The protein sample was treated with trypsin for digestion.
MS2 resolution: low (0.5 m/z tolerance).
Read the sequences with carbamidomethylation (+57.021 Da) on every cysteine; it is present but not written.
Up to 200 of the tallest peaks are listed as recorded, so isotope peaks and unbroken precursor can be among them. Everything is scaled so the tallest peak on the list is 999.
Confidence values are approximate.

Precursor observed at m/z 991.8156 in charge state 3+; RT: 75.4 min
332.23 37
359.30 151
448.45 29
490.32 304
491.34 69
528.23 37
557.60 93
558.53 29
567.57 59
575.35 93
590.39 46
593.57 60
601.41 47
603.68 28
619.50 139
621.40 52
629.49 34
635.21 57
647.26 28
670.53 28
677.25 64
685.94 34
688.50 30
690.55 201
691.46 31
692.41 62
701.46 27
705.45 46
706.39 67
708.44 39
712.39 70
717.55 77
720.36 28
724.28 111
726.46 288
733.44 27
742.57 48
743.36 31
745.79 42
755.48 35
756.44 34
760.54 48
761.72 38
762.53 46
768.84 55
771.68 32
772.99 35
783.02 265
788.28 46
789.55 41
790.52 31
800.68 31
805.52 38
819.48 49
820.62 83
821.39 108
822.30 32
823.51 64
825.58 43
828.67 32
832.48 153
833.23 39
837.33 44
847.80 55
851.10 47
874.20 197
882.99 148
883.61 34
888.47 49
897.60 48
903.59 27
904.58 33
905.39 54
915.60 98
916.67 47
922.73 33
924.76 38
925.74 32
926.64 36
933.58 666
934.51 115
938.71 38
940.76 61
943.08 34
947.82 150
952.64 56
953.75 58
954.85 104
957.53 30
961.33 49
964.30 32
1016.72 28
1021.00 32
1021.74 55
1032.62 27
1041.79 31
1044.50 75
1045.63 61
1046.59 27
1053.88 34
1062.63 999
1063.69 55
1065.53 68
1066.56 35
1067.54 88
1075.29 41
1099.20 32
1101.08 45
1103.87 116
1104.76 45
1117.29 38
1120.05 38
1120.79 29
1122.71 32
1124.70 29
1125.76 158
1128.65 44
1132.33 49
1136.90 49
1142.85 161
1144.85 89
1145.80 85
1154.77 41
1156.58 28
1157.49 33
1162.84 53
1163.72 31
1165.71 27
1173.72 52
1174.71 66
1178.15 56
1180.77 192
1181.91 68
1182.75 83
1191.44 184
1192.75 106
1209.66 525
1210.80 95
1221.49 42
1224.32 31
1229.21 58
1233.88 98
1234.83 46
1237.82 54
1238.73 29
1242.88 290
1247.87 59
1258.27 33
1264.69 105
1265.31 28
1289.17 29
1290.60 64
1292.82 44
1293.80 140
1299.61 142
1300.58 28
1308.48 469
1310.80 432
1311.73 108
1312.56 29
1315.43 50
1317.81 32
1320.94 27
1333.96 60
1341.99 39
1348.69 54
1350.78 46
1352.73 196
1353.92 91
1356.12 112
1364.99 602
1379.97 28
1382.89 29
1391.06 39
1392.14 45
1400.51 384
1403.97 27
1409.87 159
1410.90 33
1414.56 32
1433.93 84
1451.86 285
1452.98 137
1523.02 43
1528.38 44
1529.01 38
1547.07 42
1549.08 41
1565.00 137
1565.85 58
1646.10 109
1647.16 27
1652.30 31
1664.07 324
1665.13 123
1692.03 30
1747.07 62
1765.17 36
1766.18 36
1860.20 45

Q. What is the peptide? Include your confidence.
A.
1. AATTTFMTNQIGDVLVTFENEAEMIAR, very high

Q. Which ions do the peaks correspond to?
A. y3 at 359.30, y4 at 490.32, y5 at 619.50, y6 at 690.55, y7 at 819.48, y8 at 933.58, y9 at 1062.63, y10 at 1209.66, y11 at 1310.80, y12 at 1409.87, y16++ at 897.60, y20++ at 1125.76, y21++ at 1191.44, y22++ at 1264.69, b8 at 825.58, b10 at 1067.54, b11 at 1180.77, b12 at 1237.82, b13 at 1352.73, b14++ at 726.46, b15 at 1565.00, b15++ at 783.02, b16 at 1664.07, b16++ at 832.48, b17++ at 882.99, b21++ at 1142.85, b23++ at 1242.88, b24++ at 1308.48, b25++ at 1364.99, b26++ at 1400.51, y5-H2O at 601.41, y8-H2O at 915.60, y10-NH3 at 1192.75, y11-NH3 at 1293.80, b6-H2O at 575.35, b17-H2O++ at 874.20, b18-H2O++ at 947.82, b23-H2O++ at 1233.88, b14 or y26++ at 1451.86, y4 isotope at 491.34, y6 isotope at 691.46, y8-H2O isotope at 916.67, y8 isotope at 934.51, y9 isotope at 1063.69, b11 isotope at 1181.91, y10 isotope at 1210.80, b12 isotope at 1238.73, y11 isotope at 1311.73, b13 isotope at 1353.92, y12 isotope at 1410.90, b15 isotope at 1565.85, b16 isotope at 1665.13

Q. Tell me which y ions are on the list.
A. y3, y4, y5, y6, y7, y8, y9, y10, y11, y12, y16, y20, y21 and y22.